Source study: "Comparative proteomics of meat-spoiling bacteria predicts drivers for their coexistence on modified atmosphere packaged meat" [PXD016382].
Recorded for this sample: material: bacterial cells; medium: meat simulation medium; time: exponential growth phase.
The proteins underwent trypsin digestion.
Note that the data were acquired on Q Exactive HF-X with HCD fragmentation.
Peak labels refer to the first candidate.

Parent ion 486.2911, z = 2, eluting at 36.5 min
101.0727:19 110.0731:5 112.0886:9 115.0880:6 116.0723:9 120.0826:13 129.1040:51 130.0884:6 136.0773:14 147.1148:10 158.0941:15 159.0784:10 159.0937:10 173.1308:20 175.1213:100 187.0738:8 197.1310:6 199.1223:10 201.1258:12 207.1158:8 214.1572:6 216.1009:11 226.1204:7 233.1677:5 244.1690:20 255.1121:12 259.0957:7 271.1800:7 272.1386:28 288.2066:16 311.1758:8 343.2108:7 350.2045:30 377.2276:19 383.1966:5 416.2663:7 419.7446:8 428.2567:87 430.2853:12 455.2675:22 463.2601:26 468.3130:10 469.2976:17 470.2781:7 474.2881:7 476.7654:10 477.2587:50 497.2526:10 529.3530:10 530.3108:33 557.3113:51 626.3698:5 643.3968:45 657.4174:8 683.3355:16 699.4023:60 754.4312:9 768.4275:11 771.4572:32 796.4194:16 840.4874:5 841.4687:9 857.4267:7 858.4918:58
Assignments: 175.1213 (y1+) | 288.2066 (y2+) | 416.2663 (y3+) | 530.3108 (y4+) | 643.3968 (y5+) | 771.4572 (y6+) | 858.4918 (y7+) | 201.1258 (b2+) | 158.0941 (y1-NH3+) | 271.1800 (y2-NH3+) | 626.3698 (y5-NH3+) | 754.4312 (y6-NH3+) | 840.4874 (y7-H2O+) | 841.4687 (y7-NH3+) | 311.1758 (b3-H2O+) | 173.1308 (a2+) | 101.0727 (immonium Q) | 112.0886 (immonium R-NH3)
Call: ISQLNQLR (uncertain, 50%) / LSQLNQLR (uncertain, 50%)
The sequence fits with Ile and with Leu.
Neutral mass: 970.568 Da